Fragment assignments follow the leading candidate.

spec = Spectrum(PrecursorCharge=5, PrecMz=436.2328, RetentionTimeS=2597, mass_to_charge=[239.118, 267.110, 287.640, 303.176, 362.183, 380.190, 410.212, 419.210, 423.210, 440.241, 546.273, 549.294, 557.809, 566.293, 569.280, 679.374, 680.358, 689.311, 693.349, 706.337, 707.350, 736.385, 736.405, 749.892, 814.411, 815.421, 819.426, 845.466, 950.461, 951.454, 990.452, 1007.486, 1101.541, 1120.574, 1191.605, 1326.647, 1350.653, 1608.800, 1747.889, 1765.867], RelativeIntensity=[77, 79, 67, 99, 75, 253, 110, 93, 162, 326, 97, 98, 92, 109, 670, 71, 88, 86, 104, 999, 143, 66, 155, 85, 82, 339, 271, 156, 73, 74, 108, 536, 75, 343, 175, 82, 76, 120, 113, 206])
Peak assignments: 303.18 -> y2, 440.24 -> y3, 569.28 -> y4, 706.34 -> y5, 819.43 -> y6, 410.21 -> y6++, 950.46 -> y7, 1007.49 -> y8, 1120.57 -> y9, 1191.61 -> y10, 693.35 -> y12++, 749.89 -> y13++, 814.41 -> y14++, 679.37 -> b6, 736.41 -> b14++, 423.21 -> y3-NH3, 689.31 -> y5-NH3, 990.45 -> y8-NH3, 267.11 -> internal HE, 362.18 -> internal IHE-H2O, 380.19 -> internal IHE
Best candidate: ISVIHEIGHALGMIHEHQR
Estimated confidence: almost certain, 99%
Mods: none
Calculated monoisotopic mass: 2176.1324 Da
Matched intensity: 69%
Bond coverage: 12 of 18
Precursor neutral mass: 2176.128 Da
Order taken from the database: I1-H5, G8-H9, Q18-R19

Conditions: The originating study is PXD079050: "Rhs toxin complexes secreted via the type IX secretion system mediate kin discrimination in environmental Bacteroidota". Sample organism: Chryseobacterium nematophagum. The sample: material: culture supernatant (secreted proteins); genotype: wild type; time: overnight culture; extract: TCA precipitation. The enzyme used for digestion was trypsin. Analysis was carried out on timsTOF HT.